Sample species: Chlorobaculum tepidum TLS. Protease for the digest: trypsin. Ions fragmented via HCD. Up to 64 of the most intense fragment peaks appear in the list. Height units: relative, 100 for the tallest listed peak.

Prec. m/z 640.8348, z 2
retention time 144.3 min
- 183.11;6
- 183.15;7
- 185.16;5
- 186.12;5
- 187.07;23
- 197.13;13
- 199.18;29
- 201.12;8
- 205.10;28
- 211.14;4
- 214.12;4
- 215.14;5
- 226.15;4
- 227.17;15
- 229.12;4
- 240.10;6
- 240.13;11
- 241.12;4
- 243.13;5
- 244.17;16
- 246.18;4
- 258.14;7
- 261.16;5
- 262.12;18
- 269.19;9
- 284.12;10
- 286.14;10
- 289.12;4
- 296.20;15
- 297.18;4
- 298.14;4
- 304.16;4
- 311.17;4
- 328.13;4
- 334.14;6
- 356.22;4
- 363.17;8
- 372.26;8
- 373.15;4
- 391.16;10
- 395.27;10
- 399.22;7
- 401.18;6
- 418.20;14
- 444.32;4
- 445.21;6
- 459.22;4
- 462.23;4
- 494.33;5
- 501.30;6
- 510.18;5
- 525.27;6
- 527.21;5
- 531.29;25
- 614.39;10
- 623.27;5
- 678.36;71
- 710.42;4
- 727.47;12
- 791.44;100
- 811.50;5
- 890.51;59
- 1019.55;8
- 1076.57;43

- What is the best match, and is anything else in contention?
  GFGEVLFLNER - 99%

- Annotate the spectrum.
  187.07 internal GE, 201.12 internal EV-CO, 205.10 b2, 229.12 internal EV, 261.16 internal LF, 262.12 b3, 286.14 internal GEV, 304.16 y2, 334.14 internal FGE, 363.17 a4, 373.15 b4-H2O, 391.16 b4, 399.22 internal GEVL, 401.18 y3-NH3, 418.20 y3, 531.29 y4, 678.36 y5, 791.44 y6, 890.51 y7, 1019.55 y8, 1076.57 y9
Likely also present: LLEQEGYKPVNVDTMLLLEKPK (4+, m/z 640.10): 227.17 b2, 244.17 y2, 356.22 b3, 372.26 y3, 501.30 y4, 614.39 y5, 727.47 y6